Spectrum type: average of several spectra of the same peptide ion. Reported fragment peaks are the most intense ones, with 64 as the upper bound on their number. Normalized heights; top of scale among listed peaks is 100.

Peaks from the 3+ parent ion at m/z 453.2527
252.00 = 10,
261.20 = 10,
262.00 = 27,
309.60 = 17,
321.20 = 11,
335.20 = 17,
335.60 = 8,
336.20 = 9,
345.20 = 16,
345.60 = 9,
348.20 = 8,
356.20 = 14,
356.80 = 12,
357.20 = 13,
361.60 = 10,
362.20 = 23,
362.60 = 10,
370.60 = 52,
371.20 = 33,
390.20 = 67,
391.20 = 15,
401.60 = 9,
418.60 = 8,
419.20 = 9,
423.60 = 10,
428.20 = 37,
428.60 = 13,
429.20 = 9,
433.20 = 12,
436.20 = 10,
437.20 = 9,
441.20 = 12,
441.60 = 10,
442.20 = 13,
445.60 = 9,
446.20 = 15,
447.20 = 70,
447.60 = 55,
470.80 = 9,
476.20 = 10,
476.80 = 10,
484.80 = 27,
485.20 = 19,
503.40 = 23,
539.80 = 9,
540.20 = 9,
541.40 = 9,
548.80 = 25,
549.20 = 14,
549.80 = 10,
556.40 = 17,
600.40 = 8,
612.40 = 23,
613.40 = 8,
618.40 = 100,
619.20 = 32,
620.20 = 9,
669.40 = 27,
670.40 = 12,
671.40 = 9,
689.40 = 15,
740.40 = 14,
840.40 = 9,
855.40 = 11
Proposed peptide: KLEGQLADLQSR
Assignment confidence: high, 99%
Intensity explained: 50% | Backbone bonds with an ion: 7 of 11 | Order not fixed by the main ion series: K1-E3, G4-Q5, S11-R12
Fragment assignments: 335.20 (b6(2+)); 345.20 (y6(2+)); 370.60 (b7(2+)); 371.20 (b3); 390.20 (y3); 391.20 (y3 M+1); 428.20 (b4 or b8(2+)); 447.20 (prec-H2O(3+)); 484.80 (b9(2+)); 503.40 (y4); 548.80 (b10(2+)); 556.40 (b5); 618.40 (y5); 669.40 (b6); 670.40 (b6 M+1); 689.40 (y6); 740.40 (b7); 855.40 (b8)

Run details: Species sampled: Danio rerio. Frag. method: CID. Expect fragment mass errors of up to 0.5 m/z.